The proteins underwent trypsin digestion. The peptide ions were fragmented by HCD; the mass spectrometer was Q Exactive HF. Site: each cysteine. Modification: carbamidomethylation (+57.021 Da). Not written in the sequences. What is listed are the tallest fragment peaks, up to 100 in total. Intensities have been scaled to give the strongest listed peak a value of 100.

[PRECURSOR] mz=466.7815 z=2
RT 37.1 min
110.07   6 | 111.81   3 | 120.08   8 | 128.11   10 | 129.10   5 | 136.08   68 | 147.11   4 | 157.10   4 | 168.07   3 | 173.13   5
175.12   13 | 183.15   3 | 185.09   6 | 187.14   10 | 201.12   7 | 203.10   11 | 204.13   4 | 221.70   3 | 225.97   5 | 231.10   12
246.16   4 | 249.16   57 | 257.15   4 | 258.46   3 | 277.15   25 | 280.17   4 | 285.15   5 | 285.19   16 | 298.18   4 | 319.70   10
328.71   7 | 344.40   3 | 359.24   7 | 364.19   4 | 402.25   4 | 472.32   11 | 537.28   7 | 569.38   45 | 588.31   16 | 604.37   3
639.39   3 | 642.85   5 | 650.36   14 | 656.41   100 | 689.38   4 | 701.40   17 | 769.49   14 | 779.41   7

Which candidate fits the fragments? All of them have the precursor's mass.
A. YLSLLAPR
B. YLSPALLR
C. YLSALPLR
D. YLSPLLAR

Option D.

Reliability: 99%
Peak annotations: 136.08 imm. Y; 157.10 int(SP-CO); 173.13 int(LS-CO); 175.12 y1+; 185.09 int(SP); 201.12 int(LS); 246.16 y2+; 249.16 a2+; 277.15 b2+; 280.17 int(LSP-H2O); 285.19 y5++; 298.18 int(LSP); 319.70 y6-H2O++; 328.71 y6++; 359.24 y3+; 364.19 b3+; 472.32 y4+; 569.38 y5+; 639.39 y6-NH3+; 656.41 y6+; 769.49 y7+